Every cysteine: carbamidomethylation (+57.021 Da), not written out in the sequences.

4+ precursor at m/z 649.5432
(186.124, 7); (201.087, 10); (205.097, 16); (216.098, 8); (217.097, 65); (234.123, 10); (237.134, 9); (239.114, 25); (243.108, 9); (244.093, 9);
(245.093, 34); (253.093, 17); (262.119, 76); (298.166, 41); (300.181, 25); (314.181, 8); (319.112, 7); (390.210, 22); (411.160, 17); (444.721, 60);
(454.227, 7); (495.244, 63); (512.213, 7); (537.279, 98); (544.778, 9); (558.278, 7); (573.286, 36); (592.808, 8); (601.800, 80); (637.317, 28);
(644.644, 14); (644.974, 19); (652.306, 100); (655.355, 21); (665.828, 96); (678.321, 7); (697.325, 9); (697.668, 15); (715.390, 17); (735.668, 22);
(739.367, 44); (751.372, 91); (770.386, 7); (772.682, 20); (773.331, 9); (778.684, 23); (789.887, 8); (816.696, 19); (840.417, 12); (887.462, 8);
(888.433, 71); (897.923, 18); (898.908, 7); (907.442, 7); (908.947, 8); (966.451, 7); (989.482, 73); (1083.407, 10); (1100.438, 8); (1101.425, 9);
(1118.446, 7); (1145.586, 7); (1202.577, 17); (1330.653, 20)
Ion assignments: 390.210 [y4], 537.279 [y5], 652.306 [y6], 751.372 [y7], 888.433 [y8], 444.721 [y8^2+], 989.482 [y9], 495.244 [y9^2+], 544.778 [y10^2+], 573.286 [y11^2+], 1202.577 [y12], 601.800 [y12^2+], 637.317 [y13^2+], 1330.653 [y14], 665.828 [y14^2+], 739.367 [y15^2+], 789.887 [y16^2+], 840.417 [y17^2+], 897.923 [y18^2+], 966.451 [y19^2+], 644.644 [y19^3+], 678.321 [y20^3+], 697.325 [y21^3+], 735.668 [y22^3+], 778.684 [y23^3+], 816.696 [y24^3+], 262.119 [b2], 1118.446 [b10], 245.093 [b2-NH3], 1100.438 [b10-H2O], 1101.425 [b10-NH3], 234.123 [a2], 205.097 [internal FG], 216.098 [internal GTG], 237.134 [internal HV], 239.114 [internal TH], 243.108 [internal GAGG], 244.093 [internal NE], 253.093 [internal HD], 411.160 [internal DGTH], 644.974 [y19^3+ isotope]
Top candidate: FNEDGTHDTTFGAGGVTHVDFGTGR [99%]
Formula: C111H159N33O40; Share of listed intensity explained: 80%; Cleavages seen: 21 of 24; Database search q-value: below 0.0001; Residues whose order the peaks leave open: G22-R25

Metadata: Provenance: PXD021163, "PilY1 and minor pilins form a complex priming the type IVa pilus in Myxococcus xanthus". Sample organism: Myxococcus xanthus DK 1622. Digestion was done with trypsin. The instrument used was Q Exactive.